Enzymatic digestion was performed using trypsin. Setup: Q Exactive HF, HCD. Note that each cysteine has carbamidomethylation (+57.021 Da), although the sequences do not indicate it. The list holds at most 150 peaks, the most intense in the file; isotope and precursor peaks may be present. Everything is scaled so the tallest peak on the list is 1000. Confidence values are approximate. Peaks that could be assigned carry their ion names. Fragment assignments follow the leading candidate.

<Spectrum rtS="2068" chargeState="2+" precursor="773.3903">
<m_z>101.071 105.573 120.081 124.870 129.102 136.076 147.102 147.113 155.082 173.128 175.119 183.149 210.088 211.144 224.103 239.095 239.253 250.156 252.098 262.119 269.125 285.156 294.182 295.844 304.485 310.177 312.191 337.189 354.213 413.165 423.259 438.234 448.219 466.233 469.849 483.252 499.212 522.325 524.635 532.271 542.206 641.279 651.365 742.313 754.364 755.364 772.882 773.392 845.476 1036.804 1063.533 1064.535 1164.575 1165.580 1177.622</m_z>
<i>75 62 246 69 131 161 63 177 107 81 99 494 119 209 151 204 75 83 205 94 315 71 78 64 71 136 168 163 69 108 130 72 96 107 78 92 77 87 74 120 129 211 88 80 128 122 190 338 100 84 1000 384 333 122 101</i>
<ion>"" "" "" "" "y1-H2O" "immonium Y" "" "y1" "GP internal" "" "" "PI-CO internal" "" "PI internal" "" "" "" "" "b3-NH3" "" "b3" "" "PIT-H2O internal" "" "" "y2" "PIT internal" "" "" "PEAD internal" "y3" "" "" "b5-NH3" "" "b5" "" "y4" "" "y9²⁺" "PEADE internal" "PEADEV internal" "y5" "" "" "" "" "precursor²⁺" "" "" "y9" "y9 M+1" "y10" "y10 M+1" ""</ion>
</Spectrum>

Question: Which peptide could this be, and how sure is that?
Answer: {"NGPITPEADEVLYK": "very strong"}

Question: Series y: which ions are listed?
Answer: y1, y2, y3, y4, y5, y9 and y10.

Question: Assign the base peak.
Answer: The m/z 1063.533 peak is y9, meaning the last 9 residues (PEADEVLYK), charge 1+.

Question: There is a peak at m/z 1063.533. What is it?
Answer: You are looking at y9 at m/z 1063.533, which corresponds to the last 9 residues (PEADEVLYK), charge 1+.

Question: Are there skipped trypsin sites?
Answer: No missed cleavages.